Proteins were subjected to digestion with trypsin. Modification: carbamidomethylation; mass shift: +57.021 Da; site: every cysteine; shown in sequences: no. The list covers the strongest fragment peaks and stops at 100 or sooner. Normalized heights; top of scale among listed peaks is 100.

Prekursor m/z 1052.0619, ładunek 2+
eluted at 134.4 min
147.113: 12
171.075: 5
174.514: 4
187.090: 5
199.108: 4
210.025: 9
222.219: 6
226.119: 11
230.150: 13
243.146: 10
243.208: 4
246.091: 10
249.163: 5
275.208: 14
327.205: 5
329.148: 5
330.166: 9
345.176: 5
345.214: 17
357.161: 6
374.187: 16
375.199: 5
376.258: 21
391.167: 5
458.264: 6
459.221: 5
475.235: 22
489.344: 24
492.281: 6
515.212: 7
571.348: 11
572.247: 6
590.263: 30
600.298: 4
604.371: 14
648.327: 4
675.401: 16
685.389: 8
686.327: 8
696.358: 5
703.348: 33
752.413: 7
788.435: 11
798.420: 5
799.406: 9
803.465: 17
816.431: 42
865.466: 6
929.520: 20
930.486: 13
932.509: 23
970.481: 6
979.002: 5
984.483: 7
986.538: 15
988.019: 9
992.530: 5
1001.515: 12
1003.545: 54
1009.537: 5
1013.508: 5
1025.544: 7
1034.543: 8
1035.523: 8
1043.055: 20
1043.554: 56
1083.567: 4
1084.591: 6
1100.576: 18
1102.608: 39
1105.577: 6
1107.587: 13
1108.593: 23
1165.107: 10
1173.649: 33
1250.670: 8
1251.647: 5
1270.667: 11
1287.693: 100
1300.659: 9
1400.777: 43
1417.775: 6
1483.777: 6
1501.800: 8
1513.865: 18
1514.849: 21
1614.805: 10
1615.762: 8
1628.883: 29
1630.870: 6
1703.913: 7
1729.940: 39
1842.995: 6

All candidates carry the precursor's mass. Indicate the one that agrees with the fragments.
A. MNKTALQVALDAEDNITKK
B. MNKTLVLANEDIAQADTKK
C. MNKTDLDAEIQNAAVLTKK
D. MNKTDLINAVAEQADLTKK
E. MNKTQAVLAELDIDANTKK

D.

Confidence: 0.99
Fragment ions: 147.113 (y1) | 230.150 (internal KT) | 243.146 (internal NK) | 246.091 (b2) | 275.208 (y2) | 329.148 (internal AEQ) | 330.166 (internal TDL) | 345.176 (internal KTD) | 357.161 (b3-NH3) | 374.187 (b3) | 376.258 (y3) | 458.264 (internal KTDL) | 459.221 (internal NKTD) | 475.235 (b4) | 489.344 (y4) | 572.247 (b5-H2O) | 590.263 (b5) | 604.371 (y5) | 675.401 (y6) | 686.327 (b6-NH3) | 703.348 (b6) | 788.435 (a7) | 798.420 (b7-H2O) | 799.406 (b7-NH3) | 803.465 (y7) | 816.431 (b7) | 865.466 (y16++) | 929.520 (y17++) | 932.509 (y8) | 979.002 (b18++) | 984.483 (b9-NH3) | 986.538 (y18++) | 1001.515 (b9) | 1003.545 (y9) | 1043.055 (parent-H2O++) | 1043.554 (parent-NH3++) | 1084.591 (y10-H2O) | 1100.576 (b10) | 1102.608 (y10) | 1173.649 (y11) | 1270.667 (y12-NH3) | 1287.693 (y12) | 1300.659 (b12) | 1400.777 (y13) | 1513.865 (y14) | 1628.883 (y15) | 1729.940 (y16)